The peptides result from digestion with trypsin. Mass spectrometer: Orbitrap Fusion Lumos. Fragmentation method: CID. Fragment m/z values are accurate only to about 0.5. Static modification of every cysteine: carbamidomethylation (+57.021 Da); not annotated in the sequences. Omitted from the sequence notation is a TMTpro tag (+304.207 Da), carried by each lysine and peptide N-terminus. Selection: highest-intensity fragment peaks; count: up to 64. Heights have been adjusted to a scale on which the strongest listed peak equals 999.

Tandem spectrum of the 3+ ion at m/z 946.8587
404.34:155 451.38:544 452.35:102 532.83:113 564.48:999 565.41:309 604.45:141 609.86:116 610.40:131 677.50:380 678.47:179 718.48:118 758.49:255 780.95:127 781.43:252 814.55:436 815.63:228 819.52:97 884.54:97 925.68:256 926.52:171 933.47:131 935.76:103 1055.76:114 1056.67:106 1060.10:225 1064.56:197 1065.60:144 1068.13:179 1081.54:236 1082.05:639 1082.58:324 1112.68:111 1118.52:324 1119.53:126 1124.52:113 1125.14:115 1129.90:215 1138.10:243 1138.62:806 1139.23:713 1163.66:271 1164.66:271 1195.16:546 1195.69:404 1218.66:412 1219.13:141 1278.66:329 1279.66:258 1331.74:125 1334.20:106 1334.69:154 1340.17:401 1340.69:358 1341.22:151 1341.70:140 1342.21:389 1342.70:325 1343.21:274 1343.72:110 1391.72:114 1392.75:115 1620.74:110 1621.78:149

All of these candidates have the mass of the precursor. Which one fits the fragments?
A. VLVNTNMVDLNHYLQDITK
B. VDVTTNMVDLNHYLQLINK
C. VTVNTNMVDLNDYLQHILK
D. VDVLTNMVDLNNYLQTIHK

C.

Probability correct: 0.99
Interpreted peaks: 404.34 (b(1)) | 451.38 (y(1)) | 452.35 (y(1) M+1) | 532.83 (b(7)++) | 564.48 (y(2)) | 565.41 (y(2) M+1) | 604.45 (b(3)) | 609.86 (y(7)++) | 677.50 (y(3)) | 678.47 (y(3) M+1) | 718.48 (b(4)) | 781.43 (y(10)++) | 814.55 (y(4)) | 815.63 (y(4) M+1) | 819.52 (b(5)) | 925.68 (y(5)-NH3) | 926.52 (y(5)-NH3 M+1) | 933.47 (b(6)) | 1055.76 (y(6)) | 1064.56 (b(7)) | 1065.60 (b(7) M+1) | 1081.54 (b(16)++) | 1118.52 (y(16)++) | 1138.10 (b(17)++) | 1163.66 (b(8)) | 1278.66 (b(9)) | 1279.66 (b(9) M+1) | 1391.72 (b(10)) | 1392.75 (b(10) M+1) | 1620.74 (b(12))